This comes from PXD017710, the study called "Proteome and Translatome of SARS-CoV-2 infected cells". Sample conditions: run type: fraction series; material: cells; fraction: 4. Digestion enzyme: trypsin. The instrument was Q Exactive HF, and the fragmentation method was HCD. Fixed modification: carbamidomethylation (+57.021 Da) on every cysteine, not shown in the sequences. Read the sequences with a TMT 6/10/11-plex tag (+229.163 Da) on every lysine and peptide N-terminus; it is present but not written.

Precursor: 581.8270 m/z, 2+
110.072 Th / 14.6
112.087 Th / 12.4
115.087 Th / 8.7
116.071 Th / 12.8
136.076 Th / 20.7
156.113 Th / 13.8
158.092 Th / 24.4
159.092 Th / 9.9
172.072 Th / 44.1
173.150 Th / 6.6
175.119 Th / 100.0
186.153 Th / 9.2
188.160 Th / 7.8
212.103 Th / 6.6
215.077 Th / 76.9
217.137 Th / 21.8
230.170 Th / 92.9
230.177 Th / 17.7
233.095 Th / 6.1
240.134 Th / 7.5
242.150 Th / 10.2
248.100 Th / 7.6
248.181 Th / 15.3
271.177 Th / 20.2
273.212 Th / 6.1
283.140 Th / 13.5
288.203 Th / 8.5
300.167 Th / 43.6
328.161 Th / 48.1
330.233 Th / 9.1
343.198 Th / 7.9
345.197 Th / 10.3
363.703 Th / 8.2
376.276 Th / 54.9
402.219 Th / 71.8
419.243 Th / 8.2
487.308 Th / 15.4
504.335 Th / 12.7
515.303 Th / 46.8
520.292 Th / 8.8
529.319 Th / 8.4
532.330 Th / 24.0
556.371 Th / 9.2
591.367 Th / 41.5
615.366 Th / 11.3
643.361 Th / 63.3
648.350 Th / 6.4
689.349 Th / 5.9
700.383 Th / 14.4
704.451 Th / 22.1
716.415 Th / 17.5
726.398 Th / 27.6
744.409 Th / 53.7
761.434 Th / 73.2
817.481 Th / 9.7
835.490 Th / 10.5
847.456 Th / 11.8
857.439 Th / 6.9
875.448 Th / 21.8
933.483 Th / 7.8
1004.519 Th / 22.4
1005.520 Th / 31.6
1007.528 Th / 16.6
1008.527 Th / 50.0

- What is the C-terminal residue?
  Arginine, i.e. R.

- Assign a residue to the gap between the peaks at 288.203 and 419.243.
  For a gap of 131.040, the match is methionine (M), with residue mass 131.040.

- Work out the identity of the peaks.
  175.119 (y1); 288.203 (y2); 419.243 (y3); 520.292 (y4); 648.350 (y5); 761.434 (y6); 402.219 (b2); 515.303 (b3); 643.361 (b4); 744.409 (b5); 875.448 (b6); 158.092 (y1-NH3); 271.177 (y2-NH3); 726.398 (b5-H2O); 857.439 (b6-H2O); 487.308 (a3); 615.366 (a4); 716.415 (a5); 847.456 (a6); 343.198 (internal LQT); 112.087 (imm(R-NH3)); 230.170 (tag ion)

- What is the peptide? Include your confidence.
  GDLQTMLR [0.99]

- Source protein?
  SUN domain-containing protein 1 (SUN1, O94901), residues 545 to 552.